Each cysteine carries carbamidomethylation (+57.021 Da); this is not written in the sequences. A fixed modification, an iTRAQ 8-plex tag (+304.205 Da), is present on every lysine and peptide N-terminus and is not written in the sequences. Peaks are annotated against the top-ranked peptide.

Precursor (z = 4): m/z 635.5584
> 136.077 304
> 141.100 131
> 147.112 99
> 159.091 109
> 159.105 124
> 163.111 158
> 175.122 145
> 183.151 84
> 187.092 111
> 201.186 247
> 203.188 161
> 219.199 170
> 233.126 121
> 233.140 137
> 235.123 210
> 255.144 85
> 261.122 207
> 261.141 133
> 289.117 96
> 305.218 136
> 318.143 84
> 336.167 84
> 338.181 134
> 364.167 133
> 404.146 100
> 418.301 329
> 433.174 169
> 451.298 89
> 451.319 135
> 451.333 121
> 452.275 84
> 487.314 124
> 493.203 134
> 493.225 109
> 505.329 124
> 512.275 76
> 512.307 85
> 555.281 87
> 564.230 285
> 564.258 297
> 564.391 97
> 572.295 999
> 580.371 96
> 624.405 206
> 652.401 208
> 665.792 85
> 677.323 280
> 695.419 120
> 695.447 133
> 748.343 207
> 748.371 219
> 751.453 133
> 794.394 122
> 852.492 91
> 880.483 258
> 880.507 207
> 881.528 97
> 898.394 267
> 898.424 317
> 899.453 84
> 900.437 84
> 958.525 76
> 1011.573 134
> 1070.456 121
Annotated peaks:
175.12,y(1)+
338.18,y(2)+
572.30,y(4)+
898.42,y(7)+
1070.46,y(9)+
665.79,y(11)++
418.30,b(1)+
505.33,b(2)+
652.40,b(3)+
751.45,b(4)+
880.51,b(5)+
487.31,b(2)-H2O+
624.41,a(3)+
318.14,PYG internal
433.17,PYGD internal
136.08,Y immonium
Assignment: LSFVEMVVPYGDPNDPHYR
Certainty: near certain
Could also be: none
Modifications: only the fixed ones; Chemical formula: C109[13C]7H171N28[15N]O33S; Calculated monoisotopic mass: 2538.2520 Da; Precursor error: -18.7 ppm; Backbone bonds with an ion: 11 of 18; Order not fixed by the main ion series: M6-V8, P9-Y10, G11-D12, P13-D15, P16-H17

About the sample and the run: Sampled organism(s): Arachis hypogaea. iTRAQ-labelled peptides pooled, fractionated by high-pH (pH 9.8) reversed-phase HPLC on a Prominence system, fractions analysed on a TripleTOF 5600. Recorded for this sample: run type: fraction series; material: shell; extract: high-pH reversed-phase peptide fraction; itraq channels: mixed treatment conditions. Digest: trypsin. The peptides were measured on TripleTOF 5600.